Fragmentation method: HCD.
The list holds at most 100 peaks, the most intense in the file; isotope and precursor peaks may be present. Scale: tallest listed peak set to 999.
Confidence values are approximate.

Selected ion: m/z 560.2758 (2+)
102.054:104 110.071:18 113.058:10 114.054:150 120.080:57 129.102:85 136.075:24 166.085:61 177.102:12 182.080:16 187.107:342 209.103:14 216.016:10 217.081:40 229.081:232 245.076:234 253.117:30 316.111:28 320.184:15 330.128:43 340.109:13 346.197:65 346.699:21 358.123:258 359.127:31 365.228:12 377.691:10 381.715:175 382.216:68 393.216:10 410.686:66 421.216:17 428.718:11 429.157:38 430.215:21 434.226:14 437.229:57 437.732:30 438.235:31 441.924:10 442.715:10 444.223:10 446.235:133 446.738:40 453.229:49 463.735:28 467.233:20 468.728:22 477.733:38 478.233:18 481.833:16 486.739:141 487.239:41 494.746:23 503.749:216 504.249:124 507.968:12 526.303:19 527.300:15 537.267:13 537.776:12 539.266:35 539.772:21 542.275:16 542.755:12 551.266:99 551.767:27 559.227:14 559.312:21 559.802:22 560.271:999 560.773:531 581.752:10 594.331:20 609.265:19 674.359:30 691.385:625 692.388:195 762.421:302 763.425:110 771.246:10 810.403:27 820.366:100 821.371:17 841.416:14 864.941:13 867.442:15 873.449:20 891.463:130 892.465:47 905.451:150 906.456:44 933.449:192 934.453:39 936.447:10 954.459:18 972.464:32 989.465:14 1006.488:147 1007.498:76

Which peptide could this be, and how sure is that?
(ac)-ADEAPRKGSF
Est. probability: 99%

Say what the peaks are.
imm E 102.054 | b1 114.054 | imm F 120.080 | y1 166.085 | internal DE-CO 217.081 | b2 229.081 | internal DE 245.076 | y2 253.117 | internal DEA 316.111 | a3 330.128 | b3-H2O 340.109 | y6++ 346.197 | y6++ 13C 346.699 | b3 358.123 | b3 13C 359.127 | y7++ 381.715 | y7++ 13C 382.216 | b4 429.157 | y8-H2O++ 437.229 | y8-H2O++ 13C 437.732 | y8-H2O++ 13C2 438.235 | y8++ 446.235 | y8++ 13C 446.738 | b9-H2O++ 468.728 | b9++ 477.733 | b9++ 13C 478.233 | y9-H2O++ 494.746 | y9++ 503.749 | y9++ 13C 504.249 | internal PRKGS 526.303 | precursor-H2O++ 551.266 | precursor-H2O++ 13C 551.767 | precursor++ 560.271 | precursor++ 13C 560.773 | y5 594.331 | y6-NH3 674.359 | y6 691.385 | y6 13C 692.388 | y7 762.421 | y7 13C 763.425 | b7 810.403 | y8-H2O 873.449 | y8 891.463 | y8 13C 892.465 | b9-H2O 936.447 | b9 954.459 | y9-NH3 989.465 | y9 1006.488 | y9 13C 1007.498

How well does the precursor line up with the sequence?
Taking 560.2751 as the calculated m/z, the error equals +1.3 ppm.